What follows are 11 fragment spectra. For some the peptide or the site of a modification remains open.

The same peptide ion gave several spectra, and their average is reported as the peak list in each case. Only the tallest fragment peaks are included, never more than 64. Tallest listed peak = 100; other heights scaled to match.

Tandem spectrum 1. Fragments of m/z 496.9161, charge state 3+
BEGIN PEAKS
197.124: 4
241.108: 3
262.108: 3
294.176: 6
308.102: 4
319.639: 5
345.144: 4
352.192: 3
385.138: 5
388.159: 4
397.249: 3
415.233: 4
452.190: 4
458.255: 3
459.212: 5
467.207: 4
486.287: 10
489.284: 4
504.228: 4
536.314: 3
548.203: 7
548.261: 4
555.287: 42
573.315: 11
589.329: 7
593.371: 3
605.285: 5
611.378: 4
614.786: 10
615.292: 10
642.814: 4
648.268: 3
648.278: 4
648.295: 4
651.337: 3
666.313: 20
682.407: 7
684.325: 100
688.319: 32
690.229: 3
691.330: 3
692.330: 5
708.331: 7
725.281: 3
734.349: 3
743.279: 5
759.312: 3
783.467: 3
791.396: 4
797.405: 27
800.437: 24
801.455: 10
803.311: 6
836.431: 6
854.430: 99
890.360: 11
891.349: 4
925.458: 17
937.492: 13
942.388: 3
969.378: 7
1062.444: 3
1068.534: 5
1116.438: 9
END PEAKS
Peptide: IFC[+57.0215]MHGGLSPELK
Conf.: high, 99%
Peak identities: 345.144 = b5++ | 459.212 = y12+++ | 486.287 = y4 | 573.315 = y5 | 614.786 = y11++ | 615.292 = y11++ isotope | 688.319 = y12++ | 800.437 = y8 | 803.311 = b7 | 937.492 = y9 | 1068.534 = y10

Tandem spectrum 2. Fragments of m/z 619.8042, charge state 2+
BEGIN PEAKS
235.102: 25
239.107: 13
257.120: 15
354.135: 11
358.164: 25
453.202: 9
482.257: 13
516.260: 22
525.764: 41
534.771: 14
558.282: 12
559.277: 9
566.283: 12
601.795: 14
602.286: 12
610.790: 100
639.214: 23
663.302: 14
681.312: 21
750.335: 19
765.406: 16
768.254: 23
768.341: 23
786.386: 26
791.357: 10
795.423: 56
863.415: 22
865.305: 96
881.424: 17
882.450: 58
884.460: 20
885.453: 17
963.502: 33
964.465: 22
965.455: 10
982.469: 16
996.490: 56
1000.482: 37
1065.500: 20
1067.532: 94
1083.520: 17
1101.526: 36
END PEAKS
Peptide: HTDVLDSITTH
Conf.: high, 99%
Peak identities: 239.107 = b2 | 257.120 = y2 | 354.135 = b3 | 358.164 = y3 | 453.202 = b4 | 558.282 = y5 | 559.277 = y5 isotope | 566.283 = b5 | 610.790 = parent-H2O++ | 663.302 = b6-H2O | 681.312 = b6 | 750.335 = b7-H2O | 768.341 = b7 | 786.386 = y7 | 863.415 = b8-H2O | 881.424 = b8 | 885.453 = y8 | 964.465 = b9-H2O | 965.455 = b9-H2O isotope | 982.469 = b9 | 1000.482 = y9 | 1065.500 = b10-H2O | 1083.520 = b10 | 1101.526 = y10

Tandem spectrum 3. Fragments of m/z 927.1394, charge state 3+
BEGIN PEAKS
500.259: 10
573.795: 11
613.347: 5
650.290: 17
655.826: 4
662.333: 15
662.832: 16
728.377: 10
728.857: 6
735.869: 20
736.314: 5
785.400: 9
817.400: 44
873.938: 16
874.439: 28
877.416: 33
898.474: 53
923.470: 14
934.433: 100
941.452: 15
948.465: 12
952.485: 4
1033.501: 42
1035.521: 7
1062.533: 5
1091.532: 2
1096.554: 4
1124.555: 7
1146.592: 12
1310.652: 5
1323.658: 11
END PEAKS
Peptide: ILSGELDGLPEQAFYLVGNIDEASTK
Conf.: fairly high, 90%
Source protein: ATP synthase subunit beta, chloroplastic (atpB, P00827)
Peak identities: 500.259 = b5 | 573.795 = y11++ | 613.347 = b6 | 650.290 = y6 | 728.377 = b7 | 728.857 = y13++ | 736.314 = internal PEQAFY | 785.400 = b8 | 877.416 = y8 | 898.474 = b9 | 934.433 = y9 | 941.452 = y17++ | 1033.501 = y10 | 1124.555 = b11 | 1146.592 = y11 | 1323.658 = b13

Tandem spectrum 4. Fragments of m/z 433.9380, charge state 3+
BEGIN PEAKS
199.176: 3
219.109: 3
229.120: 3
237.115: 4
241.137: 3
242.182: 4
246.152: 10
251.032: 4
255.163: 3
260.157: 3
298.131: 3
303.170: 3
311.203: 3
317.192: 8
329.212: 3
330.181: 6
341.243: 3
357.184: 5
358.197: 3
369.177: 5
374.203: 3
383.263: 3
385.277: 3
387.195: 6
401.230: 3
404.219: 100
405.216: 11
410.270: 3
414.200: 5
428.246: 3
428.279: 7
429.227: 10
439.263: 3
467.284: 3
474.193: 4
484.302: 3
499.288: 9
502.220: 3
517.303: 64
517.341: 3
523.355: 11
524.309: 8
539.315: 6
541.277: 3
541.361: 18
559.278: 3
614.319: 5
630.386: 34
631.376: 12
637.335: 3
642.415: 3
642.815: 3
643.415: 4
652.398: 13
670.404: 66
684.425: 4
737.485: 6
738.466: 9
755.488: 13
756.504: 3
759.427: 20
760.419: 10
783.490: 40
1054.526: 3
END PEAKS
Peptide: KLSVLELLSAAR
Conf.: high, 99%
Source protein: Zealexin A1 synthase (CYP71Z18, B4FVP3)
Peak identities: 242.182 = b2 | 246.152 = y2 | 311.203 = b3-H2O | 317.192 = y3 | 329.212 = b3 | 387.195 = y4-NH3 | 404.219 = y4 | 405.216 = y4 isotope | 410.270 = b4-H2O | 428.246 = y8-NH3++ | 428.279 = b4 | 429.227 = internal SVLE | 499.288 = y5-H2O | 517.303 = y5 | 523.355 = b5-H2O | 541.361 = b5 | 630.386 = y6 | 642.415 = a6 | 652.398 = b6-H2O | 670.404 = b6 | 755.488 = a7 | 756.504 = a7 isotope | 759.427 = y7 | 760.419 = y7 isotope | 783.490 = b7

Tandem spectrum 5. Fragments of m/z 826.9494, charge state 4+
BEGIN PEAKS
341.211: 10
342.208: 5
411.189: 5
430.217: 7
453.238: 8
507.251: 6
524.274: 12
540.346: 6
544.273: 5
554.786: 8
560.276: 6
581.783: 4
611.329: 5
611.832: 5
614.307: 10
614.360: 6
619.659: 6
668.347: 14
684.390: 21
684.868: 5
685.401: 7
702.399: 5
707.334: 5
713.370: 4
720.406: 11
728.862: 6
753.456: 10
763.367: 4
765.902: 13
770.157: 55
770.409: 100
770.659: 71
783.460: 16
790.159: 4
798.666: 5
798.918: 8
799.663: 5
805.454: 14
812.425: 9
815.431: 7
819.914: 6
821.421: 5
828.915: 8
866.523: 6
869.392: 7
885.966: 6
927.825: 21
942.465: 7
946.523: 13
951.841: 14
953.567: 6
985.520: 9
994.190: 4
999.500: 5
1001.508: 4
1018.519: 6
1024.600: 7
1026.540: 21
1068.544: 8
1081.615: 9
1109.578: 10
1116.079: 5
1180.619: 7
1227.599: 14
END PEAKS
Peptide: INPQAPLDKVC[+57.0215]VLSC[+57.0215]GISTGLGASINVAKPPK
Conf.: fairly high, 90%
Peak identities: 341.211 = y3 | 342.208 = y10+++ | 411.189 = internal NPQA | 453.238 = b4 | 507.251 = b5-NH3 | 524.274 = b5 | 540.346 = y5 | 619.659 = y19+++ | 668.347 = b12++ | 720.406 = y15++ | 753.456 = y7 | 770.157 = y30++++ | 770.409 = y30++++ isotope | 770.659 = y30++++ 2nd isotope | 798.666 = y31++++ | 798.918 = y31++++ isotope | 805.454 = y17++ | 866.523 = y8 | 927.825 = y27+++ | 953.567 = y9 | 985.520 = y20++ | 994.190 = y29+++ | 1018.519 = b19-H2O++ | 1024.600 = y10 | 1026.540 = y30+++ | 1081.615 = y11

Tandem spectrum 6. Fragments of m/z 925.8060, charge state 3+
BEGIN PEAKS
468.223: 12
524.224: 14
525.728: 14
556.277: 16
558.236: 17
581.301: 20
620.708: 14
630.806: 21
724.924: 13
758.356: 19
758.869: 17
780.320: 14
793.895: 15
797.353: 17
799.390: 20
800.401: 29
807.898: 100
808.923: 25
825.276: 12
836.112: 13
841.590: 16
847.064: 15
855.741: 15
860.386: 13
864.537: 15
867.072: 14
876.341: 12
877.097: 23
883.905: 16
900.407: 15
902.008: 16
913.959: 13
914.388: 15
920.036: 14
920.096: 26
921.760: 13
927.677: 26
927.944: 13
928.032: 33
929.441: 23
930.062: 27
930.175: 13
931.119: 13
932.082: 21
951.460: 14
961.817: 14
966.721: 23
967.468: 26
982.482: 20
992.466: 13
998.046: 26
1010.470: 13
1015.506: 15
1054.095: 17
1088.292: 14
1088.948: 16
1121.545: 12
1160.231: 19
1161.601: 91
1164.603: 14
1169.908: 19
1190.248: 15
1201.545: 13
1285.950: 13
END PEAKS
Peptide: KDANFYGGHGIVGAQVPLGC[+57.0215]GLAFAQK
Conf.: low, 60%
Peak identities: 524.224 = b10++ | 581.301 = y11++ | 758.356 = b15++ | 758.869 = y15++ | 799.390 = b16-NH3++ | 807.898 = b16++ | 920.096 = parent-NH3+++ | 951.460 = y9 | 1161.601 = y11

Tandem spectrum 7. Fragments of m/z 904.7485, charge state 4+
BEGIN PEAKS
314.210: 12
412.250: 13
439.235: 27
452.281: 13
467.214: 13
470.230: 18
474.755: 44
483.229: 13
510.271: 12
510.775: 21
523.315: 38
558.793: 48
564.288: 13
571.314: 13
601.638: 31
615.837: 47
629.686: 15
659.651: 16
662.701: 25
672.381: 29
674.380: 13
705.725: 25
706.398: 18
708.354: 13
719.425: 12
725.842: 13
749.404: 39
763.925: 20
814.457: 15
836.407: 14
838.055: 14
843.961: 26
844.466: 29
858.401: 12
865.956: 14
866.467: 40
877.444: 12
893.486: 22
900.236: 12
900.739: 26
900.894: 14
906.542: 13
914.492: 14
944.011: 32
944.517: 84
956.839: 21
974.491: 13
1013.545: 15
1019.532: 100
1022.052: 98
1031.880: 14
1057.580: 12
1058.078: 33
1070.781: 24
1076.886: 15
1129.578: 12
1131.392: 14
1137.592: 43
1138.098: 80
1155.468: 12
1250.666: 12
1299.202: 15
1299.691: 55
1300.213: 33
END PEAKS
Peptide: IPAGLAPEQAAPLLC[+57.0215]AGVTVYSPLKHFGLTTPGLR
Conf.: fairly high, 90%
Peak identities: 452.281 = b5 | 523.315 = b6 | 629.686 = y17+++ | 662.701 = y18+++ | 749.404 = b8 | 814.457 = y8 | 843.961 = y15++ | 844.466 = y15++ isotope | 866.467 = y24+++ | 877.444 = b9 | 893.486 = y16++ | 900.236 = parent-H2O++++ | 944.011 = y17++ | 944.517 = y9-NH3 | 1013.545 = y19-NH3++ | 1019.532 = b11 | 1022.052 = y19++ | 1031.880 = y29+++ | 1057.580 = y20++ | 1137.592 = y21++ | 1138.098 = y21++ isotope | 1250.666 = y23++ | 1299.202 = y24++

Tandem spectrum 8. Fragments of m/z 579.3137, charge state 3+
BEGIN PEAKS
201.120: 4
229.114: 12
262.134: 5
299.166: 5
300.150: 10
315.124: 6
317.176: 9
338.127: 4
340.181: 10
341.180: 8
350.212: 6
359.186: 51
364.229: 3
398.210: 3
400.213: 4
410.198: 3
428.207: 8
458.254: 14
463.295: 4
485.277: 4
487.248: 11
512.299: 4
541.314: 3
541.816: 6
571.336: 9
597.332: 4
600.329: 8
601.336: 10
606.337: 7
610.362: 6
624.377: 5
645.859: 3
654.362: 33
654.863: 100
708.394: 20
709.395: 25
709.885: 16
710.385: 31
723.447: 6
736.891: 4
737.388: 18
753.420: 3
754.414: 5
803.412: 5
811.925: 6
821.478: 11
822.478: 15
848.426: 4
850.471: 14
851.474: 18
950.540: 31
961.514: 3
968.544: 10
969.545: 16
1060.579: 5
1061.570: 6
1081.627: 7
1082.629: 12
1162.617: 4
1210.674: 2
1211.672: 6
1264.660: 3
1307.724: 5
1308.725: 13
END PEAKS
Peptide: LDAQ[+0.9840]PELFIHIVPDK
Conf.: high, 99%
Peak identities: 201.120 = a2 | 229.114 = b2 | 262.134 = y2 | 300.150 = b3 | 340.181 = internal PEL | 341.180 = y3-H2O | 350.212 = internal HIV | 359.186 = y3 | 364.229 = internal IHI | 398.210 = internal FIH | 458.254 = y4 | 463.295 = internal IHIV | 487.248 = internal PELF | 541.314 = y9++ | 571.336 = y5 | 597.332 = y10-NH3++ | 600.329 = internal PELFI | 645.859 = y11-NH3++ | 654.362 = y11++ | 708.394 = y6 | 709.885 = y12-H2O++ | 737.388 = internal PELFIH | 754.414 = y13++ | 803.412 = y14-NH3++ | 811.925 = y14++ | 821.478 = y7 | 950.540 = y8-H2O | 968.544 = y8 | 1081.627 = y9 | 1210.674 = y10 | 1307.724 = y11

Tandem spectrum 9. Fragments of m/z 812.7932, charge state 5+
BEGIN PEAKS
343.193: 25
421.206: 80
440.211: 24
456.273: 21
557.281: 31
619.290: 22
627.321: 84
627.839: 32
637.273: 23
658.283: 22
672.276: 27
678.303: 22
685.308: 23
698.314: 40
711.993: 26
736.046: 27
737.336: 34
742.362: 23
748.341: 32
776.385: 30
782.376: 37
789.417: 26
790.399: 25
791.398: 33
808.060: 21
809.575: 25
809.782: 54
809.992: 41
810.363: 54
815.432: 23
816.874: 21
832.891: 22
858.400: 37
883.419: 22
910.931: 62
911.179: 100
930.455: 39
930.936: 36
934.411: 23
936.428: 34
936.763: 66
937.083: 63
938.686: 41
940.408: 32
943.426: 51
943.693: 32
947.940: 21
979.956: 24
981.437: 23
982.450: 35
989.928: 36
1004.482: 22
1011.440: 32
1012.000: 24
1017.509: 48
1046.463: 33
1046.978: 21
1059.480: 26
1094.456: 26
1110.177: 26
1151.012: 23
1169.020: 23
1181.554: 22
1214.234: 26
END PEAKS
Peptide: KYEPTIGVEVHPLDFTTNC[+57.0215]GKIRFYC[+57.0215]WDTAGQEK
Conf.: fairly high, 90%
Peak identities: 421.206 = b3 | 619.290 = b5 | 627.321 = b11++ | 748.341 = y7 | 789.417 = b7 | 934.411 = y8 | 936.428 = y23+++ | 936.763 = y23+++ isotope | 937.083 = y23+++ 2nd isotope | 1017.509 = b9 | 1094.456 = y9 | 1110.177 = y28+++ | 1181.554 = y30+++

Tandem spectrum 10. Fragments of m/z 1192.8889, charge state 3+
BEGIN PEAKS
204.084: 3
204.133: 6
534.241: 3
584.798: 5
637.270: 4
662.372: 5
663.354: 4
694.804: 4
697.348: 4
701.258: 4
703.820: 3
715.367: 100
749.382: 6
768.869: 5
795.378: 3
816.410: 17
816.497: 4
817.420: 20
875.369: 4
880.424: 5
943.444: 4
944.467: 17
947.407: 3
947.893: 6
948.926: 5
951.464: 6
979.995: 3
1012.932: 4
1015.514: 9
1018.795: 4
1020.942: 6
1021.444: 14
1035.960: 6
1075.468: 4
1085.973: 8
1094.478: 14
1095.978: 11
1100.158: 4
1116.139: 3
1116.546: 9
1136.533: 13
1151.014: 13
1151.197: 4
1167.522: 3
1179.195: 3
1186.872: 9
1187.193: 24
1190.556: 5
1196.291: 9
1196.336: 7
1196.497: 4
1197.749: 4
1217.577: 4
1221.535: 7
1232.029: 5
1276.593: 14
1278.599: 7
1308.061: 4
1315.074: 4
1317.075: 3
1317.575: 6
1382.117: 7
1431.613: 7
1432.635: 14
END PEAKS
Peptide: HTGPGVLSMANAGPDTN[+0.9840]GSQFFIC[+57.0215]TAQTPWLDGK
Conf.: medium, 80%
Runners-up: HTGPGVLSMANAGPDTNGSQ[+0.9840]FFIC[+57.0215]TAQTPWLDGK (very low, 5%)
The doubt is over which residue is modified.
Peak identities (best match): 204.133 = y2 | 694.804 = b15-NH3++ | 697.348 = y6-H2O | 715.367 = y6 | 749.382 = b8 | 768.869 = y13++ | 816.410 = y7 | 880.424 = b9 | 944.467 = y8 | 947.407 = b20++ | 947.893 = b20++ isotope | 951.464 = b10 | 1015.514 = y9 | 1020.942 = b21++ | 1021.444 = b21++ isotope | 1035.960 = y18++ | 1085.973 = b22-NH3++ | 1094.478 = b22++ | 1116.546 = y10 | 1136.533 = b12 | 1151.014 = b23++ | 1186.872 = parent-H2O+++ | 1187.193 = parent-NH3+++ | 1276.593 = y11 | 1308.061 = b26-H2O++ | 1317.075 = b26++ | 1317.575 = b26++ isotope | 1431.613 = b28++

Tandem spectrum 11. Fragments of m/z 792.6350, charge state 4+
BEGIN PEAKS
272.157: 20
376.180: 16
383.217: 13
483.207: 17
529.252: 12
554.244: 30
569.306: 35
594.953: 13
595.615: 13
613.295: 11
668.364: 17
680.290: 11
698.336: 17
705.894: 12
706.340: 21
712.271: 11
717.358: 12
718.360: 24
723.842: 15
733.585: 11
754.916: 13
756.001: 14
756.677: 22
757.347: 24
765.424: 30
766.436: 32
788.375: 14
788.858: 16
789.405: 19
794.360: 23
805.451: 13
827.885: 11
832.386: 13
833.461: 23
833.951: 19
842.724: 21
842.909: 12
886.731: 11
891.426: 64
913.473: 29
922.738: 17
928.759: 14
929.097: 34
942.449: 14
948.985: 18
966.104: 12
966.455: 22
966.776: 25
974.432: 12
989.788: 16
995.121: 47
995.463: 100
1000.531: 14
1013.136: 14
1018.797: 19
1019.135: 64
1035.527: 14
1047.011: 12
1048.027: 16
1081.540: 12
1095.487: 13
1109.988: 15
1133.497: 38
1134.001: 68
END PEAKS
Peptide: IASLQEFIPHDFDASDHGTSSFPVSAVHR
Conf.: fairly high, 90%
Peak identities: 272.157 = b3 | 383.217 = y7++ | 569.306 = y5 | 668.364 = y6 | 756.001 = y21+++ | 757.347 = b13++ | 765.424 = y7 | 788.375 = parent-NH3++++ | 789.405 = b7 | 827.885 = y16++ | 842.724 = y23+++ | 966.104 = y26+++ | 966.455 = y26+++ isotope | 966.776 = y26+++ 2nd isotope | 995.121 = y27+++ | 995.463 = y27+++ isotope | 1018.797 = y28+++ | 1019.135 = y28+++ isotope | 1133.497 = y21++ | 1134.001 = y21++ isotope

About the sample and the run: The sample was taken from Zea mays. Peptide fragmentation: CID.